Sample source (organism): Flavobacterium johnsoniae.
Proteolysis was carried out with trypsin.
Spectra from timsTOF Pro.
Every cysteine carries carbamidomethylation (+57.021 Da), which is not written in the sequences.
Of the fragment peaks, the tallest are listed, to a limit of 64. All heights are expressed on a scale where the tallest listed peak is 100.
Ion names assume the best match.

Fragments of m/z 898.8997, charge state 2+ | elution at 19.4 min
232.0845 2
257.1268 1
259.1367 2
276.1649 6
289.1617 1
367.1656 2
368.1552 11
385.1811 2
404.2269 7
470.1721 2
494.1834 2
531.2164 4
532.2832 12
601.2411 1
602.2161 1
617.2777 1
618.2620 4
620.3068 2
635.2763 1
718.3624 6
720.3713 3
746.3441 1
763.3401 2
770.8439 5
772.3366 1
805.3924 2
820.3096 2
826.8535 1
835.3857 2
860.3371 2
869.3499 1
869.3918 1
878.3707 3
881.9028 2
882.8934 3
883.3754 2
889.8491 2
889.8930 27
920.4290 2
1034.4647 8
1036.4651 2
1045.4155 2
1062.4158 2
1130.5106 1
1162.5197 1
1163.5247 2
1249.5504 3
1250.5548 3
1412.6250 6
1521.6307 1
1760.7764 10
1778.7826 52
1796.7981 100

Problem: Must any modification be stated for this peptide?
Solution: None to report.

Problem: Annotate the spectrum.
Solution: 276.16 = y2, 404.23 = y3, 532.28 = y4, 718.36 = y5, 805.39 = y6, 1034.46 = y8, 1162.52 = y9, 1249.55 = y10, 1412.63 = y11, 770.84 = y12 2+, 257.13 = b2, 385.18 = b3, 635.28 = b5, 763.34 = b6, 878.37 = b7, 1521.63 = b12, 259.14 = y2-NH3, 367.17 = b3-H2O, 368.16 = b3-NH3, 531.22 = b4-NH3, 617.28 = b5-H2O, 618.26 = b5-NH3, 860.34 = b7-H2O, 1062.42 = b9-NH3, 889.89 = prec-H2O 2+, 1796.80 = prec, 1163.52 = y9 isotope, 1250.55 = y10 isotope

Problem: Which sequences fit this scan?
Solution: QQQYSQDNSWQQTR
Confidence: secure

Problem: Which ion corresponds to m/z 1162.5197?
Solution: m/z 1162.5197 is y9: the last 9 residues (QDNSWQQTR), charge 1+.